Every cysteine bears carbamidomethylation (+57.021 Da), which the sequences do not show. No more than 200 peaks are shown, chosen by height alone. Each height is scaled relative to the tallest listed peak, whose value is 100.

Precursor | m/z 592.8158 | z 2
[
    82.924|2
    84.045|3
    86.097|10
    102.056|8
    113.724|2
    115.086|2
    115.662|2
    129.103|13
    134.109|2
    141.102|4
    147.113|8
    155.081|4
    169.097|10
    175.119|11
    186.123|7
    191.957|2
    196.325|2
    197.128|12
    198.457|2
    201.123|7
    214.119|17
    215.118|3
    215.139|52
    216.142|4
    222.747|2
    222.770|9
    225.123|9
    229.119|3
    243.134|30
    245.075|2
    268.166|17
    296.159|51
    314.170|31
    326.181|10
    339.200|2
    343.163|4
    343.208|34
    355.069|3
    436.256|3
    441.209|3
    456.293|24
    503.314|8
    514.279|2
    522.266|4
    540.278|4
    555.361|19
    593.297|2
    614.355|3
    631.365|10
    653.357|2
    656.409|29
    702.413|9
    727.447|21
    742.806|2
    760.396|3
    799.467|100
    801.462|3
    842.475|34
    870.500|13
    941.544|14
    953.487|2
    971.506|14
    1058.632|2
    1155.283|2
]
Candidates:
1) GGVEDATVIPAR [very strong, 99%]
PTMs: none
Chemical formula: C50H85N15O18
Monoisotopic mass: 1183.6197 Da
Cleavages seen: 8 of 11
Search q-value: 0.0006
Ion assignments: Imm-E-H2O at 84.045, Imm-L/I at 86.097, Imm-E at 102.056, y1 at 175.119, a3 at 186.123, b3 at 214.119, y3-NH3 at 326.181, b4 at 343.163, y3 at 343.208, y4 at 456.293, y5 at 555.361, y6 at 656.409, y7 at 727.447, y8 at 842.475

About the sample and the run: Species sampled: Verticillium dahliae JR2. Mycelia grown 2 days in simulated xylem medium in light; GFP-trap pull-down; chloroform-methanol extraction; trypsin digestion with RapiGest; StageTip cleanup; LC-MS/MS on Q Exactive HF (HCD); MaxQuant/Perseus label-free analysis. Experimental condition: strain: JR2; material: mycelium; medium: simulated xylem medium; time: 2 days; extract: GFP pull-down eluate. Protease for the digest: trypsin. Instrument for these spectra: Q Exactive HF. Processing: isotope clusters collapsed and converted to charge 1; other peaks left as measured.